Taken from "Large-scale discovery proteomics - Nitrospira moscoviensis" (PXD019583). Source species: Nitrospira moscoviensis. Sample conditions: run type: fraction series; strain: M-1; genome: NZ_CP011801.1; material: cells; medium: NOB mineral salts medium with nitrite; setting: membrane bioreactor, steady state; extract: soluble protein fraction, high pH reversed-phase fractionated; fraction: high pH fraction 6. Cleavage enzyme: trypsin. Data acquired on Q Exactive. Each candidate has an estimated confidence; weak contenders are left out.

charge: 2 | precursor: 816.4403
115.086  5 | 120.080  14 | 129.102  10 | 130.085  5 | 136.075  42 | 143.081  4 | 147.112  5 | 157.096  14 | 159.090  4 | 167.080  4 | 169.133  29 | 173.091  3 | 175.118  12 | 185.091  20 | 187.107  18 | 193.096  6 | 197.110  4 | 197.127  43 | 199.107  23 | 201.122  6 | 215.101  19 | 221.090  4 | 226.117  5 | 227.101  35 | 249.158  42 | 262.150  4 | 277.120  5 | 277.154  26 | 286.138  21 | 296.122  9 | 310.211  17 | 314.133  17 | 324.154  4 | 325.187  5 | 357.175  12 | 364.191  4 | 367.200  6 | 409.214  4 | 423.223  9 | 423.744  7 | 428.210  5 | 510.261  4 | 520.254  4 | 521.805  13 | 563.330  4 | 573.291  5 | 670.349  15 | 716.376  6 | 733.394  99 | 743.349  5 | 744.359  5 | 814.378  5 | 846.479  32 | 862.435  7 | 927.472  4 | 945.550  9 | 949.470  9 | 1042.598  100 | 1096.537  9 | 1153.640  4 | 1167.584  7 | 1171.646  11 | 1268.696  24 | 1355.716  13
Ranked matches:
1. YLSPEPVLPVQFSR, 99%
Modifications: none | Chemical formula: C77H118N18O21 | Calculated monoisotopic mass: 1630.8719 Da | Share of listed intensity explained: 76% | Backbone bonds with an ion: 10 of 13 | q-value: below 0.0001 | Taxon: Nitrospira moscoviensis | Neutral mass: 1630.866 Da | Residues the ladder does not order: Y1-L2, P9-Q11
Ion assignments: 120.080 immonium F, 136.075 immonium Y, 157.096 internal-SP-28, 167.080 internal-SP-18, 169.133 internal-PV-28, 175.118 y1, 185.091 internal-SP, 197.127 internal-PV, 199.107 internal-PE-28, 201.122 internal-LS, 227.101 internal-PE, 249.158 a2, 262.150 y2, 277.154 b2, 296.122 internal-SPE-18, 310.211 internal-PVL, 314.133 internal-SPE, 324.154 internal-PEP, 325.187 internal-PVQ, 364.191 b3, 409.214 y3, 423.223 internal-PEPV, 423.744 y7^2, 520.254 y4-17, 521.805 y9^2, 716.376 y6-17, 733.394 y6, 846.479 y7, 945.550 y8, 1042.598 y9, 1153.640 y10-18, 1171.646 y10, 1268.696 y11, 1355.716 y12